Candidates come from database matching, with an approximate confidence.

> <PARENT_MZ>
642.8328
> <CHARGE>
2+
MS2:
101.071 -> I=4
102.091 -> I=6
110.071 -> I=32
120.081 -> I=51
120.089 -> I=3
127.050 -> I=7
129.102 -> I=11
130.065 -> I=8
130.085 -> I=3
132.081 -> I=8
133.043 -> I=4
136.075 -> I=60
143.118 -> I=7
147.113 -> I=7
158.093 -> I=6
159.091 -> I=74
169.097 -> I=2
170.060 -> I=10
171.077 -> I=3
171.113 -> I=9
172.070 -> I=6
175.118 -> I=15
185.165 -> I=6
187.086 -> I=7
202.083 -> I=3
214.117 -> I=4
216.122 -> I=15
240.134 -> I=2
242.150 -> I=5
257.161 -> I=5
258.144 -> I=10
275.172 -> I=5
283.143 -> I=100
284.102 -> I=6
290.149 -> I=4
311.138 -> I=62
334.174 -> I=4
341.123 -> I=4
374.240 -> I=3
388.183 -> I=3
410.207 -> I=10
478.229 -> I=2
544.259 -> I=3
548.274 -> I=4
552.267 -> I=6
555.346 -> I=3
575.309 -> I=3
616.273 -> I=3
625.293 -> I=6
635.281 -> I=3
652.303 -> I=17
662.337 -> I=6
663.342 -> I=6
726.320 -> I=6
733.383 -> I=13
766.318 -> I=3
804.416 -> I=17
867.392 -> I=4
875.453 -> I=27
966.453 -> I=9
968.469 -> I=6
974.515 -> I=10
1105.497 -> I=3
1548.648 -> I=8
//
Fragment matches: 147.113 [y1 +K], 275.172 [y2 +Q], 374.240 [y3 +V], 575.309 [y5 +SN], 662.337 [y6 +S], 733.383 [y7 +A], 804.416 [y8 +A], 875.453 [y9 +A], 974.515 [y10 +V], 311.138 [b2 +FY], 410.207 [b3 +V], 129.102 [y1-H2O], 130.085 [y1-NH3], 257.161 [y2-H2O], 258.144 [y2-NH3], 283.143 [a2], 143.118 [int(VA-CO)], 171.113 [int(VA)], 202.083 [int(SN)], 214.117 [int(NV)], 242.150 [int(VAA)], 334.174 [int(YVA)], 388.183 [int(SSNV)], 101.071 [Q immonium], 120.081 [F immonium], 136.075 [Y immonium]
Putative peptide: FYVAAASSNVQK (99%)
Elemental formula: C58H89N15O18
Error: +0.0 ppm
Specificity: one end was not made by the enzyme

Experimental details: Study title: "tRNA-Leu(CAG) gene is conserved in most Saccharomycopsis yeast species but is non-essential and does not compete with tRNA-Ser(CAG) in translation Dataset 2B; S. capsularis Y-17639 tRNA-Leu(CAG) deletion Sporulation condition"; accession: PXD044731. Species: Saccharomycopsis capsularis. Experimental condition: strain: NRRL Y-17639; genotype: tRNA-Leu(CAG) deletion; material: cells; treatment: sporulation condition; medium: YM agar; time: 24 days at 25 °C. Proteolysis: trypsin. Instrument for these spectra: Q Exactive. Fragment peaks have been charge-reduced to 1+ wherever their charge could be determined.